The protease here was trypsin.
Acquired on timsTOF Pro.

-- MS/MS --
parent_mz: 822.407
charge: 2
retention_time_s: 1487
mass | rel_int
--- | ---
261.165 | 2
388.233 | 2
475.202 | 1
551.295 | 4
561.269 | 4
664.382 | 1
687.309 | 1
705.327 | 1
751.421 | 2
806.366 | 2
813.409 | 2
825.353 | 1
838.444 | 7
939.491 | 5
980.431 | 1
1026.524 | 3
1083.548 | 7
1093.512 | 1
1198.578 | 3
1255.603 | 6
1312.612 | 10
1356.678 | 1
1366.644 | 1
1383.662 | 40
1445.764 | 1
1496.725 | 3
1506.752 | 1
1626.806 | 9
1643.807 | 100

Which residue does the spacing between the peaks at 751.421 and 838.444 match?
Gap: 87.023 | Match: serine (S) | Residue mass: 87.032

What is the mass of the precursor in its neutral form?
Taking the proton mass 1.00728 off the m/z and then multiplying by 2 gives 1642.799 Da.

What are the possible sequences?
FLAGGDGSTSSLYVNR (very high, 99%)

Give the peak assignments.
388.23 y3 | 551.30 y4 | 664.38 y5 | 751.42 y6 | 838.44 y7 | 939.49 y8 | 1026.52 y9 | 1083.55 y10 | 1198.58 y11 | 1255.60 y12 | 1312.61 y13 | 1383.66 y14 | 1496.73 y15 | 561.27 b6 | 705.33 b8 | 806.37 b9 | 980.43 b11 | 1093.51 b12 | 1366.64 y14-NH3 | 687.31 b8-H2O | 813.41 parent-H2O^2+ | 1643.81 parent

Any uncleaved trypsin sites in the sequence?
No missed cleavages.

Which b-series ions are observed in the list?
b6, b8, b9, b11 and b12.

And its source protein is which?
EF-hand domain-containing protein (L914_04147, W2LQQ3), residues 109 to 124 (shared; other genes: 2).